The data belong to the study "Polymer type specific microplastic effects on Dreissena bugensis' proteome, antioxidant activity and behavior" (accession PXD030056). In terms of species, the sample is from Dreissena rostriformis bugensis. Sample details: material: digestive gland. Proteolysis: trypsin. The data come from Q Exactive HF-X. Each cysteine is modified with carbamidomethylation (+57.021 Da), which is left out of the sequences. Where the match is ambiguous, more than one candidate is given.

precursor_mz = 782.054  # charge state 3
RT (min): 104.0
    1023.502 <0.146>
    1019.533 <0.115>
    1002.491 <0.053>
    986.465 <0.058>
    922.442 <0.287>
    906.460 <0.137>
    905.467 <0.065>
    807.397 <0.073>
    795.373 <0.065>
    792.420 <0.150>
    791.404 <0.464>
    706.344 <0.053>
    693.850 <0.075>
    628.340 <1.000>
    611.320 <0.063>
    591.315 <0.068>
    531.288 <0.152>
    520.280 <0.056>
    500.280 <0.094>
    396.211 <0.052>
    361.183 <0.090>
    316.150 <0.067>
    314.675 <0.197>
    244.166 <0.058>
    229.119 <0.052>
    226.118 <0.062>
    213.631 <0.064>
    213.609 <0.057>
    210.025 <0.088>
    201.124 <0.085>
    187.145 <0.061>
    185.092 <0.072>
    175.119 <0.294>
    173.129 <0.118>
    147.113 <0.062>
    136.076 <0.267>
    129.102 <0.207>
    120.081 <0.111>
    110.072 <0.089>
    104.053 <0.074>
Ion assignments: y1 = 175.12, y3 = 361.18, y5 = 531.29, y6 = 628.34, y6 2+ = 314.68, y8 = 922.44, y9 = 1023.50, b4 = 520.28, b5 = 591.32, b6 = 706.34, b7 = 807.40, b8 = 906.46, b9 = 1019.53, y4-NH3 2+ = 229.12, y6-NH3 = 611.32, b2-H2O = 226.12, int. TV-CO = 173.13, int. TV = 201.12, int. N(+0.98)TV = 316.15, immonium M = 104.05, immonium F = 120.08, immonium Y = 136.08
Call: KDLYAN(+0.98)TVLSGGTTM(+15.99)FPGIADR - 95%
Mods: deamidation on N6 and oxidation on M15
Molecular formula: C102H162N26O35S
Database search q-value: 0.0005
Observed mass: 2343.140 Da
Residues the ladder does not order: K1-Y4, S10-T13, M15-F16, G18-I19, A20-D21